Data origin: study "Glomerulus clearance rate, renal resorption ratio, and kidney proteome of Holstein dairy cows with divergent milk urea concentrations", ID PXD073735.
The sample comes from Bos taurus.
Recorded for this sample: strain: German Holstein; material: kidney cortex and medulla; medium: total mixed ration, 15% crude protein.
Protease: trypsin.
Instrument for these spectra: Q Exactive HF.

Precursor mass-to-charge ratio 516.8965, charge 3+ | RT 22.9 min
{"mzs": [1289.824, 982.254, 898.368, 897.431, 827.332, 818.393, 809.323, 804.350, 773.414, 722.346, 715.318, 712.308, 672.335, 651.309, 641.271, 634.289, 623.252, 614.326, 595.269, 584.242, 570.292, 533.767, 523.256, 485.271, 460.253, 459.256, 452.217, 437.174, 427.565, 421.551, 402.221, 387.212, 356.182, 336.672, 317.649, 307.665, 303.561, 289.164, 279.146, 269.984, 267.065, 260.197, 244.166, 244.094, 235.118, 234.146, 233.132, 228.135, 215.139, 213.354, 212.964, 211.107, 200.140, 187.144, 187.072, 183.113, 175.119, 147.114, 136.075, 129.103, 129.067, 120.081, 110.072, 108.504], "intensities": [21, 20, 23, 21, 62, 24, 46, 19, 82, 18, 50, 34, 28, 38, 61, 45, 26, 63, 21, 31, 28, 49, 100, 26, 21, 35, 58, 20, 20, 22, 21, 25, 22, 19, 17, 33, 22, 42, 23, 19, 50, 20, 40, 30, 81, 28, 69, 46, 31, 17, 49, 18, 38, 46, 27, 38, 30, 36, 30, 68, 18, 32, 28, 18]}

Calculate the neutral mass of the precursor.
A neutral mass of 1547.668 Da follows from (m/z − 1.00728) × 3.

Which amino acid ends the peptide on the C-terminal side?
K, that is, lysine.

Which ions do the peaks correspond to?
m/z 147.11: y1+
m/z 234.15: y2+
m/z 452.22: y4+
m/z 523.26: y5+
m/z 651.31: y6+
m/z 722.35: y7+
m/z 235.12: b2+
m/z 437.17: b4+
m/z 584.24: b5+
m/z 641.27: b6+
m/z 712.31: b7+
m/z 827.33: b8+
m/z 898.37: b9+
m/z 129.10: y1-H2O+
m/z 459.26: y5-CH4SO+
m/z 634.29: y6-NH3+
m/z 317.65: y6-NH3++
m/z 623.25: b6-H2O+
m/z 809.32: b8-H2O+
m/z 244.09: int(GAD)
m/z 110.07: imm H
m/z 120.08: imm F

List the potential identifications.
* HPSDFGADAQAAM(ox)SK [99%]

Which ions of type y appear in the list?
y1, y2, y4, y5, y6 and y7.